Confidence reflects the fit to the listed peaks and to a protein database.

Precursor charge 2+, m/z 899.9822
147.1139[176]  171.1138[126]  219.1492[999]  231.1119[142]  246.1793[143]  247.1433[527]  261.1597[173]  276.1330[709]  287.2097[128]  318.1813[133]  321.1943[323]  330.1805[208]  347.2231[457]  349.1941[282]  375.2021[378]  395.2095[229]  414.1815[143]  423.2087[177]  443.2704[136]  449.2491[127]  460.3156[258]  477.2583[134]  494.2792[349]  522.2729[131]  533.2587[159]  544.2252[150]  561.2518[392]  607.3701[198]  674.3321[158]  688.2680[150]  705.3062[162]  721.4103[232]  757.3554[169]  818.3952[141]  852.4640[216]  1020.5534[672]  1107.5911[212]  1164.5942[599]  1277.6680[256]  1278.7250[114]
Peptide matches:
#1 FVAGFIGSPAMNFITVK - very high
PTMs: none; Monoisotopic mass: 1797.9488 Da; Intensity explained: 72%; Cleavages seen: 14 of 16; Protein match: Sugar ABC transporter, ATP-binding protein (msmK, A0A0H2UQW6); Observed mass: 1797.950 Da
Marked peaks: a2 219.1492, int AGF 276.1330, y9 1020.5534, y11 1164.5942, b2 247.1433, y3 347.2231, int PAMNF 561.2518, b4 375.2021, a5 494.2792, y4 460.3156, y12 1277.6680, y6 721.4103, y7 852.4640, y10 1107.5911, y5 607.3701, y1 147.1139, int FI 261.1597, int PAMNFI 674.3321, y2 246.1793, int PAMN 414.1815, b3 318.1813, b5 522.2729, int VA 171.1138

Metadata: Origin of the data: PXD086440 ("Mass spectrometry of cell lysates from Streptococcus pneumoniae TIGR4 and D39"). Species in the dataset: Streptococcus pneumoniae TIGR4 and Streptococcus pneumoniae D39. Sample conditions: strain: TIGR4; genotype: wild type; material: cell lysate; extract: size-exclusion fractions 4-5, >10 kDa, SDS-PAGE band. Digested with trypsin. MS instrument: Q Exactive HF.